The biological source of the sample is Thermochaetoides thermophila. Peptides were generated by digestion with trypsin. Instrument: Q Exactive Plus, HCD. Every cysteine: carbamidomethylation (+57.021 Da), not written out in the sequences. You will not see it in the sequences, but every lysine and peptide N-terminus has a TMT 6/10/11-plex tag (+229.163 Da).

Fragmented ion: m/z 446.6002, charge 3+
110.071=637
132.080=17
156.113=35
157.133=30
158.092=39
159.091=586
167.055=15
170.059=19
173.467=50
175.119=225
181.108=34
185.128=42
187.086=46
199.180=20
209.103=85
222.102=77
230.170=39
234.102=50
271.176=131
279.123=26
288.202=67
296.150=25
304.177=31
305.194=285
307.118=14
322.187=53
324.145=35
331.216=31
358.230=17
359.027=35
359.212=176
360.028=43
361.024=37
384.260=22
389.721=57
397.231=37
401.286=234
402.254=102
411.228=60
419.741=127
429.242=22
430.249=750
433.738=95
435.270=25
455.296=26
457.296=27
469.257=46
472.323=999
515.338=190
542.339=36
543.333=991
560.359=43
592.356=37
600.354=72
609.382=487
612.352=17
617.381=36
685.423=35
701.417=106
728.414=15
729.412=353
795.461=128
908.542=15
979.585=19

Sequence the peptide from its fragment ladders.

Precursor m/z = 446.6002, charge = 3+, neutral mass = 1336.779 Da.

The y series goes from the C-terminus, and its starting value is water plus a proton (19.018):
y1 175.119: +156.101 = R
y2 288.202: +113.083 = L/I
y3 401.286: +113.084 = L/I
y4 472.323: +71.037 = A
y5 609.382: +137.059 = H
y6 795.461: +186.079 = W
y7 908.542: +113.081 = L/I
y8 979.585: +71.043 = A
From the last y ion to the whole peptide (MH+): 358.20 = E with the terminal +229.16

b series | from N-terminus | start H+ (1.007):
b1 359.212: +358.205 = E with the terminal +229.16
b2 430.249: +71.037 = A
b3 543.333: +113.084 = L/I
b4 729.412: +186.079 = W

The peptide matched here is EAIWHAIIR; its mass is calculated as 1336.782 Da. These steps cannot tell L from I.

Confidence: 0.99
Assignments:
472.32  y4
543.33  b3
430.25  b2
110.07  Imm-H
159.09  Imm-W
609.38  y5
729.41  b4
305.19  y5²⁺
401.29  y3
175.12  y1
515.34  a3
359.21  b1
271.18  y2-NH3
795.46  y6
701.42  a4
402.25  a2
433.74  b5²⁺
209.10  internal HA
288.20  y2
389.72  y6-NH3²⁺
322.19  internal HAI
469.26  b6²⁺
185.13  internal AI
158.09  y1-NH3
230.17  cleaved tag
592.36  y5-NH3
324.15  internal WH
181.11  internal HA-CO
331.22  a1
157.13  internal AI-CO
455.30  y4-NH3
435.27  internal HAII
296.15  internal WH-CO
384.26  y3-NH3
979.59  y8
908.54  y7